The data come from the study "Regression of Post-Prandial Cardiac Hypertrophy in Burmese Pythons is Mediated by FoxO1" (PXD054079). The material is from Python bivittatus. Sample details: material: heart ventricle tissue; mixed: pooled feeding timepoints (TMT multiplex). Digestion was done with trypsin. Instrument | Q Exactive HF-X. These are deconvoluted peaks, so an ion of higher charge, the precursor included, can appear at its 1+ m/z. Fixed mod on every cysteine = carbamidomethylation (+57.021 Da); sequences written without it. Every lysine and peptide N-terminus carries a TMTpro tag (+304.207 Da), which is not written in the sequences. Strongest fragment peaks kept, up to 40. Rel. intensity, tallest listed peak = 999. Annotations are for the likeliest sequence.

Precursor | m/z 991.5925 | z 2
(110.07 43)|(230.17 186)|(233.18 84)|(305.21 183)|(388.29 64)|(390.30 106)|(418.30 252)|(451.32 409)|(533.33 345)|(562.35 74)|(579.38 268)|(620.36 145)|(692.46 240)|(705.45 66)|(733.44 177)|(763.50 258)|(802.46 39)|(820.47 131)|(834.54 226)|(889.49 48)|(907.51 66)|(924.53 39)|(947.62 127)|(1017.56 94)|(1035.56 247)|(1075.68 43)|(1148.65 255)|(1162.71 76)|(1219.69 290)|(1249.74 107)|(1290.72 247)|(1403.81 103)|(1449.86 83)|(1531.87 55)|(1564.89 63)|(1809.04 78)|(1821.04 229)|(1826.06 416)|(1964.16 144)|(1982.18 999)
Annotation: {"intact tag": 305.21, "a1+": 390.30, "b1+": 418.30, "y1+": 451.32, "b2+": 533.33, "y2-NH3+": 562.35, "y2+": 579.38, "b3+": 620.36, "y3+": 692.46, "a4+": 705.45, "b4+": 733.44, "y4+": 763.50, "b5-H2O+": 802.46, "b5+": 820.47, "y5+": 834.54, "b6-H2O+": 889.49, "b6+": 907.51, "y6+": 947.62, "b7-H2O+": 1017.56, "b7+": 1035.56, "y7+": 1075.68, "b8+": 1148.65, "y8+": 1162.71, "b9+": 1219.69, "y9+": 1249.74, "b10+": 1290.72, "b11+": 1403.81, "y11+": 1449.86, "b12+": 1531.87, "y12+": 1564.89, "p+": 1982.18}
Best match: IDSLSSQLAALQK - 99%
Mods: only the fixed ones
Chemical formula: C75[13C]14H154N18[15N]4O27
Precursor error: -0.0 ppm
Matched intensity: 82%
Organism: Python bivittatus
Residues whose order the peaks leave open: none